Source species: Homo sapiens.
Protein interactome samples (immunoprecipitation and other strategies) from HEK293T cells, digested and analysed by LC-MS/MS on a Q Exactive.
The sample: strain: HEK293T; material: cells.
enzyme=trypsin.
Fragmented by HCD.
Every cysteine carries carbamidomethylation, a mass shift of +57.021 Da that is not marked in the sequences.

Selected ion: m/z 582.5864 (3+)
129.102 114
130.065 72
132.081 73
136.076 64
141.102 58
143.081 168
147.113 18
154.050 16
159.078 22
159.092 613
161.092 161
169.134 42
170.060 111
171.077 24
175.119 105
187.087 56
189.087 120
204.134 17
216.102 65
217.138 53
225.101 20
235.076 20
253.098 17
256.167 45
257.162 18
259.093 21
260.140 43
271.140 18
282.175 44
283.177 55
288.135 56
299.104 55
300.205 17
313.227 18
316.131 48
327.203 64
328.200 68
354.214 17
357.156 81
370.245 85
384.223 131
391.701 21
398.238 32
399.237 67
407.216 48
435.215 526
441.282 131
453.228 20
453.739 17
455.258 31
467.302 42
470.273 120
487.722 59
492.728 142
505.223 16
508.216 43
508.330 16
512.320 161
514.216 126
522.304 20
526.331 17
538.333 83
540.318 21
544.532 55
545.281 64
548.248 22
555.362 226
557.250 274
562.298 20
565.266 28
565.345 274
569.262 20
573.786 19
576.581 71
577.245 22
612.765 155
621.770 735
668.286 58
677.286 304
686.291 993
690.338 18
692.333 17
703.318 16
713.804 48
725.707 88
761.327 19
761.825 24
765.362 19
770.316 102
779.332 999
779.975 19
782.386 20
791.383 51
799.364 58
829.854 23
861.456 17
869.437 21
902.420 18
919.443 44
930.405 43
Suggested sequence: STWEEEDSGYGSSRR - 0.99
Elemental formula: C71H104N22O30
Calculated mass: 1744.7289 Da
Bonds covered: 9 of 14
Species: Homo sapiens
Precursor neutral mass: 1744.737 Da
Order not fixed by the main ion series: G9-R14
Labelled peaks:
- 175.12: y1
- 782.39: y7
- 391.70: y7^2
- 435.22: y8^2
- 492.73: y9^2
- 557.25: y10^2
- 621.77: y11^2
- 686.29: y12^2
- 779.33: y13^2
- 829.85: y14^2
- 189.09: b2
- 545.28: y5-NH3
- 765.36: y7-NH3
- 548.25: y10-H2O^2
- 612.77: y11-H2O^2
- 677.29: y12-H2O^2
- 171.08: b2-H2O
- 357.16: b3-H2O
- 161.09: a2
- 576.58: parent-H2O^3
- 259.09: EE internal
- 260.14: TW-CO internal
- 288.14: TW internal
- 316.13: WE internal
- 136.08: immonium Y
- 159.09: immonium W